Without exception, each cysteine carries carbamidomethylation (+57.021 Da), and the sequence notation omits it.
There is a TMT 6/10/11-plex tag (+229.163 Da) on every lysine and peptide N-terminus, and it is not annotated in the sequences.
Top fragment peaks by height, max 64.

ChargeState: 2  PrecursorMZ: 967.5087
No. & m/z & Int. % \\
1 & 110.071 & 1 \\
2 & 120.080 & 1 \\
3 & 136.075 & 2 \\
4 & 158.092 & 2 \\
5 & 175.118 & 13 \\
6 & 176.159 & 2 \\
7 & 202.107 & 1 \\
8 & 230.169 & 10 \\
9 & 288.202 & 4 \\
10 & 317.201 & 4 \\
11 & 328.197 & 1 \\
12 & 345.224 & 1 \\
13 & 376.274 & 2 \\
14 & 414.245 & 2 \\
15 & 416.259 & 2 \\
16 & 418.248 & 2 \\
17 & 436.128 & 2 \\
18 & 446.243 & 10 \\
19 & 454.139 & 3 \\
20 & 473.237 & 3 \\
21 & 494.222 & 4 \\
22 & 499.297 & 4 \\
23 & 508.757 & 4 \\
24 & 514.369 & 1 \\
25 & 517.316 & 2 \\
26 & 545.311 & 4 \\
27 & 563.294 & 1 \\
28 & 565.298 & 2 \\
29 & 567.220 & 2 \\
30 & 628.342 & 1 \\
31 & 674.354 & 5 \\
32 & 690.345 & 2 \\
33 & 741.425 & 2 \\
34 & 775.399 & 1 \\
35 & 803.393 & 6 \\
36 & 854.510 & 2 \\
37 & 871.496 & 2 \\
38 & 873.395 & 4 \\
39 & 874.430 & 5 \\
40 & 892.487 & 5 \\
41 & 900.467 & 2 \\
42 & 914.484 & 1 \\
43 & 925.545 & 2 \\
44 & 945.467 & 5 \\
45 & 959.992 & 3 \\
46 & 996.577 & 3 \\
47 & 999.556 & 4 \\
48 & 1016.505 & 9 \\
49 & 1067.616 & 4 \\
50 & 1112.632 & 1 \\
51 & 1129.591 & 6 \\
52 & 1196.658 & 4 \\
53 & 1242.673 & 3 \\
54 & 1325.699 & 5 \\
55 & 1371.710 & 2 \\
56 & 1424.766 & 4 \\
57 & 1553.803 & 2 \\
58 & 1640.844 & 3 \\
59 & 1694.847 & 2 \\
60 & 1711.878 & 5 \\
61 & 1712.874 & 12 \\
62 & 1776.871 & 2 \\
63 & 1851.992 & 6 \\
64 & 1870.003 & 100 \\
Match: SEVEEAAALLEM[+15.9949]AGIR
ID confidence: confident, 99%
Mods: oxidation on M12
Chemical formula: C79[13C]4H141N20[15N]O29S
Theoretical neutral mass: 1933.0029 Da
Intensity explained: 42%
Backbone bonds with an ion: 15 of 15
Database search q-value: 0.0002
From protein: VWFA domain-containing protein (NEMVEDRAFT_v1g207953, A7S7E3)
Order not fixed by the main ion series: none
Identified fragments:
158.09: y1-NH3
175.12: y1
230.17: intact tag
288.20: y2
317.20: b1
328.20: y3-NH3
345.22: y3
416.26: y4
418.25: a2
446.24: b2
499.30: y5-CH4SO
517.32: a3
545.31: b3
563.29: y5
628.34: y6-CH4SO
674.35: b4
741.43: y7-CH4SO
775.40: a5
803.39: b5
854.51: y8-CH4SO
874.43: b6
925.55: y9-CH4SO
945.47: b7
996.58: y10-CH4SO
1016.51: b8
1067.62: y11-CH4SO
1129.59: b9
1196.66: y12-CH4SO
1242.67: b10
1325.70: y13-CH4SO
1371.71: b11
1424.77: y14-CH4SO
1553.80: y15-CH4SO

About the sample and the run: Sample origin: Nematostella vectensis. Sample details: material: decellularized mesoglea (extracellular matrix). The peptides come from proteins digested with trypsin. Analysis was carried out on Q Exactive.